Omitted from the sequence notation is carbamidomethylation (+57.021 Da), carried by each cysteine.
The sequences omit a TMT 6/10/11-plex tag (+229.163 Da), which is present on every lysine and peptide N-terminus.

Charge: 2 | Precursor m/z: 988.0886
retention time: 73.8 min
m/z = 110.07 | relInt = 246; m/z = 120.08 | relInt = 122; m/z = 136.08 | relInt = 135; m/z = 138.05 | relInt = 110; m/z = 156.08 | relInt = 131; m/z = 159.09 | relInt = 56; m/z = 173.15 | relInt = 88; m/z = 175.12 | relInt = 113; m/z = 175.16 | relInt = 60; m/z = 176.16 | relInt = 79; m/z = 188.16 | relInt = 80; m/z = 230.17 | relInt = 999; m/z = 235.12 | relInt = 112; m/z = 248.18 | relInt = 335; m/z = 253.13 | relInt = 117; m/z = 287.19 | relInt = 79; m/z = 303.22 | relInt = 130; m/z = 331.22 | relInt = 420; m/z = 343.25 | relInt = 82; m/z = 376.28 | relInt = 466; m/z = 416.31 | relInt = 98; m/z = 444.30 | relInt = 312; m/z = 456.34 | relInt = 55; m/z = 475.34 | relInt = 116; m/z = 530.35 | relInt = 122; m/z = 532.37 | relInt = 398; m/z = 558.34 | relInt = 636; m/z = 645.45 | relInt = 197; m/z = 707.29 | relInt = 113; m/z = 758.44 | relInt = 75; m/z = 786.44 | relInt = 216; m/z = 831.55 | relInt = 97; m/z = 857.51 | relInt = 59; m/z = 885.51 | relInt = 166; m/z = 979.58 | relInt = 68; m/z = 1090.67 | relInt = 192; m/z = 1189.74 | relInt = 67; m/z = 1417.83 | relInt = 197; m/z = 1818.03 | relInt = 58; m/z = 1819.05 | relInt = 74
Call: TLNPMVTGTSVLGVK, 99%
Modifications: only the fixed ones
Bonds covered: 10 of 14
Species: Oreochromis niloticus
Measured neutral mass: 1974.163 Da
Specificity: one end was not made by the enzyme
Order not shown by the fragments: P4-M5, T7-T9, S10-V11
Assigned peaks:
230.17: intact tag
303.22: a1
331.22: b1
376.28: y1
416.31: a2
444.30: b2
475.34: y2
530.35: a3
532.37: y3
558.34: b3
645.45: y4
758.44: a5
786.44: b5
831.55: y6
857.51: a6
885.51: b6
1090.67: y9
1189.74: y10
1417.83: y12

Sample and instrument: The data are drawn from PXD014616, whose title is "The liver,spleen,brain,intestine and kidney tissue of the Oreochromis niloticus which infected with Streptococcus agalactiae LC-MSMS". The sample was taken from Oreochromis niloticus niloticus. Proteins were digested with trypsin. Fragmentation: HCD; instrument: Q Exactive.